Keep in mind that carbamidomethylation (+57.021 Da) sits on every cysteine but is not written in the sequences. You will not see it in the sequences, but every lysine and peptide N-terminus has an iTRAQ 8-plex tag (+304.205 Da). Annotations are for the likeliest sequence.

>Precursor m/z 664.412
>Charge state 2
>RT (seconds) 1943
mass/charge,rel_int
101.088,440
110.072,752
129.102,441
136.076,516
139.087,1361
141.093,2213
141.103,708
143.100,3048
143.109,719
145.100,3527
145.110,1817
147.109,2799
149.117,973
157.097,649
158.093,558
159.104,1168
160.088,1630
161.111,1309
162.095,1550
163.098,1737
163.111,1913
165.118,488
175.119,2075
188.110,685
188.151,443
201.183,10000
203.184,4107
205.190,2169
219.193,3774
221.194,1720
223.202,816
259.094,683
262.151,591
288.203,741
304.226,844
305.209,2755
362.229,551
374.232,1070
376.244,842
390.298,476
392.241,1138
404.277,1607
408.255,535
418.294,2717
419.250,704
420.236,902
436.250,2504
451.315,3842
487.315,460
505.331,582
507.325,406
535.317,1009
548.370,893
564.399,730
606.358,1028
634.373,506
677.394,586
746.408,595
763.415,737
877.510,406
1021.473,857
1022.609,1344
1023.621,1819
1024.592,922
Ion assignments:
451.32 → y1 +K
564.40 → y2 +I
436.25 → b1 +M
535.32 → b2 +V
606.36 → b3 +A
677.39 → b4 +A
877.51 → b6 +SI
746.41 → b5-H2O
408.26 → a1
507.33 → a2
305.21 → cleaved tag
Likeliest peptide: MVAASIK (0.90)
Formula: C45[13C]14H106N14[15N]2O15S
Monoisotopic mass: 1326.8155 Da
Intensity explained: 16%
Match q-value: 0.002
Protein: Bleomycin hydrolase (BLMH, Q13867)
Residues: 311-317
Order taken from the database: none

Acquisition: Species: Homo sapiens. Sample conditions: material: uterosacral ligament connective tissue. Digestion was done with trypsin. Mass spectrometer: Q Exactive.